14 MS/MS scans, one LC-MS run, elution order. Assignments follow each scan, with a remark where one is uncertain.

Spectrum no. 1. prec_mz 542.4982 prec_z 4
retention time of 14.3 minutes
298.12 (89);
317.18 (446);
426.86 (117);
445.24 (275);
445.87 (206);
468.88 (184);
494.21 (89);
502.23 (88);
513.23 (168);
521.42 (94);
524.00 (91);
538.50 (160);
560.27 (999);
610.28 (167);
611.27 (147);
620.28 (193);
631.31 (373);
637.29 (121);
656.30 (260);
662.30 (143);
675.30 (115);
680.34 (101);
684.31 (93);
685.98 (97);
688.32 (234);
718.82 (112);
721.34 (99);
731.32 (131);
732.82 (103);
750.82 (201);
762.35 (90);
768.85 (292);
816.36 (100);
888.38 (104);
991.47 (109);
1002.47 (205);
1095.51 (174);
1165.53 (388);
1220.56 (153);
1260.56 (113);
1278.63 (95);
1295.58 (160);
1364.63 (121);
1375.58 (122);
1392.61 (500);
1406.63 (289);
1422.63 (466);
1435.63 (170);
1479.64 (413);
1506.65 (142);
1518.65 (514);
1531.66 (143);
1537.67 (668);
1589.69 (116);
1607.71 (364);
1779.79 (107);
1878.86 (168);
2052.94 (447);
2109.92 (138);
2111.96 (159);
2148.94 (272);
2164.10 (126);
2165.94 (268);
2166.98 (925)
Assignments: none
Rank 1: not identified
Observed mass: 2165.964 Da

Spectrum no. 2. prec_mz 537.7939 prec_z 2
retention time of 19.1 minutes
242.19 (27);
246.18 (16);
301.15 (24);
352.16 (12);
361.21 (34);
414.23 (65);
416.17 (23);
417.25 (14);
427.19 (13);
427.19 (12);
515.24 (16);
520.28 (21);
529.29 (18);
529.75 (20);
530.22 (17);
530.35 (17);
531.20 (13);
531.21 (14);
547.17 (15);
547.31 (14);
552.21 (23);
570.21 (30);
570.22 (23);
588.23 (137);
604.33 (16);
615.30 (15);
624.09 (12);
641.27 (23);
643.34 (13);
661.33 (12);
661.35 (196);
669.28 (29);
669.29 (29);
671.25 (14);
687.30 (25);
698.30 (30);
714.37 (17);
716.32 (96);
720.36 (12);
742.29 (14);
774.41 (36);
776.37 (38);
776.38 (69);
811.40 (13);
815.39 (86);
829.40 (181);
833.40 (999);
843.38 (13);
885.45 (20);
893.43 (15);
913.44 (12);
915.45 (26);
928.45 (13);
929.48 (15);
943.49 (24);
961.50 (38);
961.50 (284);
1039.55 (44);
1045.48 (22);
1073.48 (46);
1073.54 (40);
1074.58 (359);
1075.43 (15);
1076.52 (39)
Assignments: none
Rank 1: no peptide assigned
Observed mass: 1073.573 Da

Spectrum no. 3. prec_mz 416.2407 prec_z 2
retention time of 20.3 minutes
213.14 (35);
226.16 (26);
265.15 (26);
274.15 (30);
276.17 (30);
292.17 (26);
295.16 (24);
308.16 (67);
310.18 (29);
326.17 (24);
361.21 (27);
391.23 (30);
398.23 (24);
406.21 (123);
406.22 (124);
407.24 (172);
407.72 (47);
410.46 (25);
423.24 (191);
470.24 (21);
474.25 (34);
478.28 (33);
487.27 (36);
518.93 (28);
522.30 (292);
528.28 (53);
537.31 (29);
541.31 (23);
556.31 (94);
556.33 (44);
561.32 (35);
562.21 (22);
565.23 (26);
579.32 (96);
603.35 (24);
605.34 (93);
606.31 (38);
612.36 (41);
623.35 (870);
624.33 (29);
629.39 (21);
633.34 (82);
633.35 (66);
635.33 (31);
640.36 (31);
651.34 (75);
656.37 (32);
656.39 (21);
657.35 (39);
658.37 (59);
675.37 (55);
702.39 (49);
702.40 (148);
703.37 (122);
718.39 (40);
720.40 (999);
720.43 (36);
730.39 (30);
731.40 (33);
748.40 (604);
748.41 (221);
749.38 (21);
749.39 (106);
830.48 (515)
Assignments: none
Rank 1: unidentified
Observed mass: 830.467 Da

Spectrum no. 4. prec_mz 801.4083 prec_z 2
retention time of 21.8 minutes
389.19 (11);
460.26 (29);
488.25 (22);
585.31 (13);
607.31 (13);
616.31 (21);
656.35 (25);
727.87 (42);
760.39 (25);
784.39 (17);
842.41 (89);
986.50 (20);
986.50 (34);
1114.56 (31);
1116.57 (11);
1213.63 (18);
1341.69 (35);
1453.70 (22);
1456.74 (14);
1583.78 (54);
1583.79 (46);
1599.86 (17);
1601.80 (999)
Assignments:
ion	m/z
y(8)	1114.56
y(9) +V	1213.63
y(9)^2+	607.31
b(3) +M[Oxidation]LQ	389.19
b(4) +V	488.25
b(10)	1341.69
a(4)	460.26
precursor	1601.80
Rank 1: M[Oxidation]LQVRYQKYDNK
Match confidence: 65%
Lower-ranked matches: none
Observed mass: 1600.802 Da

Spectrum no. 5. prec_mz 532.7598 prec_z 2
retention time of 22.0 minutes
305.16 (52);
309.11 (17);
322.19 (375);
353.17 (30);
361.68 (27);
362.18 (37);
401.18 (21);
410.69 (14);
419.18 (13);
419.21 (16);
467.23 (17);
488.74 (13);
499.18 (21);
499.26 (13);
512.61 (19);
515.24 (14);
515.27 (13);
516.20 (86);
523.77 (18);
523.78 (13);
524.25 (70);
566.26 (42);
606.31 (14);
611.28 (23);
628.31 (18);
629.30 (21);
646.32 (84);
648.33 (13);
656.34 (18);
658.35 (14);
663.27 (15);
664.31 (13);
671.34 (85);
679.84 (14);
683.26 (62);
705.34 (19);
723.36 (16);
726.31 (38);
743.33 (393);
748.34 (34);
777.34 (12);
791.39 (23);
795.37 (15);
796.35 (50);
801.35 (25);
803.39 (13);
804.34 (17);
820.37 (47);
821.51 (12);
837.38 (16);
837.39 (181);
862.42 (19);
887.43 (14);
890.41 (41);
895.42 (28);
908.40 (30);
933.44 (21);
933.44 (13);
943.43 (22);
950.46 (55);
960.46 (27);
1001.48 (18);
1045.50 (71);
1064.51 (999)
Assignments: none
Rank 1: unidentified
Observed mass: 1063.505 Da

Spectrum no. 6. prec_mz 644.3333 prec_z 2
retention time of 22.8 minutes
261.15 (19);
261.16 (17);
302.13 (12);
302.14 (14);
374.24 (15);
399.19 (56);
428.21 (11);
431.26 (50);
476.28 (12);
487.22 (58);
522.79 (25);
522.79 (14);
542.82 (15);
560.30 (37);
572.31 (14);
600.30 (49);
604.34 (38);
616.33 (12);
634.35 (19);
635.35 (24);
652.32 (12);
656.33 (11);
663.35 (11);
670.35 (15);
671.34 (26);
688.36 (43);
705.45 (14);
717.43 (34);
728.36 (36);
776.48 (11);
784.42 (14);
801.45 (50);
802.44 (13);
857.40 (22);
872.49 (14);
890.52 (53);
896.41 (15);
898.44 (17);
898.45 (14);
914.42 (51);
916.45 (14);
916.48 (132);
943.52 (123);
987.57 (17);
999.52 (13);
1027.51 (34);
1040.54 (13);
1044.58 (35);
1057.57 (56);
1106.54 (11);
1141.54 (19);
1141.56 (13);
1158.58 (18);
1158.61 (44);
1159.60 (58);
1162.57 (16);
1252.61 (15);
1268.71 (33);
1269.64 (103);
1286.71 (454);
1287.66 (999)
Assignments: none
Rank 1: no peptide assigned
Observed mass: 1286.652 Da

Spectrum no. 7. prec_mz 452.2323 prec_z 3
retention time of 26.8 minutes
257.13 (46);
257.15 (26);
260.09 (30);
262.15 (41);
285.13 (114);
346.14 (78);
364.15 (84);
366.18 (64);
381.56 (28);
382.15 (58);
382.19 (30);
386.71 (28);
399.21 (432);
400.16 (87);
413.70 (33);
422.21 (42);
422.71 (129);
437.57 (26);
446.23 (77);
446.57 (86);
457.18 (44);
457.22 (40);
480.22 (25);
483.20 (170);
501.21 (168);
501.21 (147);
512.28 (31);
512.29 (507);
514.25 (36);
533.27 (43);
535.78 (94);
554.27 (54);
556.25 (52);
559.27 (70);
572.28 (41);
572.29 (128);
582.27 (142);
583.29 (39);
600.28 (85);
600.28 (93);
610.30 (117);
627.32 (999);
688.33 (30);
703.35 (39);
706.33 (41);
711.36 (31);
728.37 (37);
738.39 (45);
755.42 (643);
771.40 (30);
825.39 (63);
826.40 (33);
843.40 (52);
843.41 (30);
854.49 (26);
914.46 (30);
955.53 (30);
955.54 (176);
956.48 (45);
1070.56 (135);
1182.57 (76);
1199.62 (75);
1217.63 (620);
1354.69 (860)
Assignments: none
Rank 1: unassigned
Observed mass: 1353.675 Da

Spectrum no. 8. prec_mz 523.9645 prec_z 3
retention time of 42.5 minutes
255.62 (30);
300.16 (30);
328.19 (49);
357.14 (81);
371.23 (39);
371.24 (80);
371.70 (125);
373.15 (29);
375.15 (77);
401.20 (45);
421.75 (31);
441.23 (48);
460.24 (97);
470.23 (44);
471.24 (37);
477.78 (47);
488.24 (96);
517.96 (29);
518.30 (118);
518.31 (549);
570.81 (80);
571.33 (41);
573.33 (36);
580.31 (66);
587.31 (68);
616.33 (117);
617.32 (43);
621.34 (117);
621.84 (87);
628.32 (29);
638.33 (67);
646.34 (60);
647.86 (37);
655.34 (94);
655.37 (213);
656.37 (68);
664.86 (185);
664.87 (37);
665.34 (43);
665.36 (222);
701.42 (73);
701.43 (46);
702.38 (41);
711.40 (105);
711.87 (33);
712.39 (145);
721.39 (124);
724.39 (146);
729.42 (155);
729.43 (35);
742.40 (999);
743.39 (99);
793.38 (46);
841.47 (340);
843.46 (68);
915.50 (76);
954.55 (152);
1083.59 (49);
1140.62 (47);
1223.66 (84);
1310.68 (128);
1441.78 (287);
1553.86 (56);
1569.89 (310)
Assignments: none
Rank 1: not identified
Observed mass: 1568.872 Da

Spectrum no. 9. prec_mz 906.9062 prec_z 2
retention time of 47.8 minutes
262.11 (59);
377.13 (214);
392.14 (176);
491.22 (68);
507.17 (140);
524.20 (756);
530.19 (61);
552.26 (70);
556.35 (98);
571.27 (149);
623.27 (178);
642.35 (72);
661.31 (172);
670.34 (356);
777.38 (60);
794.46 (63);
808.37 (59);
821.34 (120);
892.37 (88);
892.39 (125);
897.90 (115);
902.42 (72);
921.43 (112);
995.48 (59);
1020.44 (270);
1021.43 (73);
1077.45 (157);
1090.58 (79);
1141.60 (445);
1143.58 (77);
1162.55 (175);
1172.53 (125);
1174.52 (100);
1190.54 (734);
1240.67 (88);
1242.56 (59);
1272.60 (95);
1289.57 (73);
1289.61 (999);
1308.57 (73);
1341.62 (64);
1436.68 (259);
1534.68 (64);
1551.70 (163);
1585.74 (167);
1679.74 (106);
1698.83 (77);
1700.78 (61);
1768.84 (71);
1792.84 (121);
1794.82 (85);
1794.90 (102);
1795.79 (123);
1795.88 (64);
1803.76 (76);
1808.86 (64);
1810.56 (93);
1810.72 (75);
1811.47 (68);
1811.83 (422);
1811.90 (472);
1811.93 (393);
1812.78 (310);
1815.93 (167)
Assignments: none
Rank 1: unidentified
Observed mass: 1811.798 Da
Part of the spectrum fits: GDLGVEVPMEEVPAIQK (2+), giving y(5) 556.35, b(6) 571.27, b(7) 670.34, y(10) 1141.60, y(11) 1240.67

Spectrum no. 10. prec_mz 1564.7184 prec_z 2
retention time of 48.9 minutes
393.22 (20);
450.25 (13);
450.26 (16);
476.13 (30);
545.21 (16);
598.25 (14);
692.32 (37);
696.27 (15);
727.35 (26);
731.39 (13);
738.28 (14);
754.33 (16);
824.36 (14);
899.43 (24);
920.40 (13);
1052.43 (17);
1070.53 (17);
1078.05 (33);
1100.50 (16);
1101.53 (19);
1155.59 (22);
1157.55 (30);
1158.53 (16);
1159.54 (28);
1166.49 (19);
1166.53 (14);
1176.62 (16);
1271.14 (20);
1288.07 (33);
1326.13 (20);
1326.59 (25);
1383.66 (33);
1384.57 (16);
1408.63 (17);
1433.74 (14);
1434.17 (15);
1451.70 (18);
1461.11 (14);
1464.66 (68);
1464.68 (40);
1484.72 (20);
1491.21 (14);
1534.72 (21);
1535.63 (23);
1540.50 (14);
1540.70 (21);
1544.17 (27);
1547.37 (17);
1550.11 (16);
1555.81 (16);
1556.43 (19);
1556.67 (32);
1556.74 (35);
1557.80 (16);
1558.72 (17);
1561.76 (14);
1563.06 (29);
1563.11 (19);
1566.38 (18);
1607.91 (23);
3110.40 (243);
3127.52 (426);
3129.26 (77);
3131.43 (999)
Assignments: none
Rank 1: no peptide assigned
Observed mass: 3127.422 Da
Part of the spectrum fits: AEYNTLMNNNSLGQIGSYGSNATNYGFAR (2+), giving y(4) 450.25, b(6) 692.32, y(6) 727.35, y(8) 899.43, y(14) 1464.66

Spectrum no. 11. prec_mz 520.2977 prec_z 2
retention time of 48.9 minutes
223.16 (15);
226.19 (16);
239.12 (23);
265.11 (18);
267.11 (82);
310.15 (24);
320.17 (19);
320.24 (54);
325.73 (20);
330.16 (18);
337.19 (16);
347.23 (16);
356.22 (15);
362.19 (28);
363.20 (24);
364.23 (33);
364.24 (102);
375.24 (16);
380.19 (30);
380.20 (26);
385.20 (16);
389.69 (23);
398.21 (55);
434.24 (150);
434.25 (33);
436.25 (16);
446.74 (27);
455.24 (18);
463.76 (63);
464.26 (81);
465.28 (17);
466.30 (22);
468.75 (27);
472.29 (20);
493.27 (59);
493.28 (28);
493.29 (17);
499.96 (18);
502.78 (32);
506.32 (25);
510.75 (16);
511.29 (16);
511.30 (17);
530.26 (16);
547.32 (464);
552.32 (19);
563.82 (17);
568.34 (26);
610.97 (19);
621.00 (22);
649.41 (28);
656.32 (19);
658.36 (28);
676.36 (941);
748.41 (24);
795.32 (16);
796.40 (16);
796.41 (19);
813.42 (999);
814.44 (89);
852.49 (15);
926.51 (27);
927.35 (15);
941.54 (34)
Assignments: none
Rank 1: no reliable match
Observed mass: 1038.581 Da

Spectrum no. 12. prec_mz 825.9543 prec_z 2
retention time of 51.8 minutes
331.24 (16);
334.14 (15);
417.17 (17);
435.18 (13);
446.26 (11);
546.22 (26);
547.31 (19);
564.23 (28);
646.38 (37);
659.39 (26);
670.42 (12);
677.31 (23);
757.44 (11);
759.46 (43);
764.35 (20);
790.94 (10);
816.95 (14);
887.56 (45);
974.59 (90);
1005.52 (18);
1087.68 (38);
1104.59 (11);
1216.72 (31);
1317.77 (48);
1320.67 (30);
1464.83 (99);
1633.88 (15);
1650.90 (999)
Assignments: none
Rank 1: none found
Observed mass: 1649.894 Da

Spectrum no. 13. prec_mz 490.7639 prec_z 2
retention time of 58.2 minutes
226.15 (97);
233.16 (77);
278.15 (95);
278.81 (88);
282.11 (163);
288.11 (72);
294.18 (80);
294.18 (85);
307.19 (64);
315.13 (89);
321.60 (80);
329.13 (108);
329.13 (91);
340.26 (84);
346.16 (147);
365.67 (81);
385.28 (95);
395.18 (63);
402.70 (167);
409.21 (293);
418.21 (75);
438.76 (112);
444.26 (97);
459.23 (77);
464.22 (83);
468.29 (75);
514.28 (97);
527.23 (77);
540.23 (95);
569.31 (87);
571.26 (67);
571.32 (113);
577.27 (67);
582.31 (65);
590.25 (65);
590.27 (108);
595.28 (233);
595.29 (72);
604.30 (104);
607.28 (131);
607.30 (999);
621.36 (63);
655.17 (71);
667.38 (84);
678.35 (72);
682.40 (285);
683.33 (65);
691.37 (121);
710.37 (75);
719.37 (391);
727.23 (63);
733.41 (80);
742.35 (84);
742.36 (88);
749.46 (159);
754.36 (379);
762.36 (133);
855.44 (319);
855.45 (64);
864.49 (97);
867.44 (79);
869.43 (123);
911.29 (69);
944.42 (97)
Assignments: none
Rank 1: unknown
Observed mass: 979.513 Da

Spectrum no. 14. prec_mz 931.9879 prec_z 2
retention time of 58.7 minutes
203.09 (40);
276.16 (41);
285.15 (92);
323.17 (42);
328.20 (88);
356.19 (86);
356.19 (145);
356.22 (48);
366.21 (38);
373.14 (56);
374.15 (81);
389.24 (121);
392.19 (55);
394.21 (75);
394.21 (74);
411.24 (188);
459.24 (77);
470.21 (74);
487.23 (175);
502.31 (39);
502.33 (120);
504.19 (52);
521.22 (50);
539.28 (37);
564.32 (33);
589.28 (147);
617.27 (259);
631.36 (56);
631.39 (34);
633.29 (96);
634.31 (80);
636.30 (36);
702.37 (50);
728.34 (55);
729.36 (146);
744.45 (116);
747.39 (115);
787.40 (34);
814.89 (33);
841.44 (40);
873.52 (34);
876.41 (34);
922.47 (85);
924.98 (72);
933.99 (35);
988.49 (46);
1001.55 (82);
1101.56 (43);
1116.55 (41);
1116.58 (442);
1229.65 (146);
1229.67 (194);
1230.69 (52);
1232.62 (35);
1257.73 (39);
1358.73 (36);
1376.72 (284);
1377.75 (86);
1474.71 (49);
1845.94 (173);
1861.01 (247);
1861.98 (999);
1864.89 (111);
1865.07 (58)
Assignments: none
Rank 1: unknown
Observed mass: 1861.961 Da

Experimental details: Organism: Chryseobacterium nematophagum. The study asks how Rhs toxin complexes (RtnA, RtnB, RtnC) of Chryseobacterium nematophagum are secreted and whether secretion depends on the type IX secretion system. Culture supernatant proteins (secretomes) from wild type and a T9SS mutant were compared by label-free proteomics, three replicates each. Recorded for this sample: material: culture supernatant (secreted proteins); time: overnight culture; extract: TCA precipitation. enzyme=trypsin. Recorded on timsTOF HT.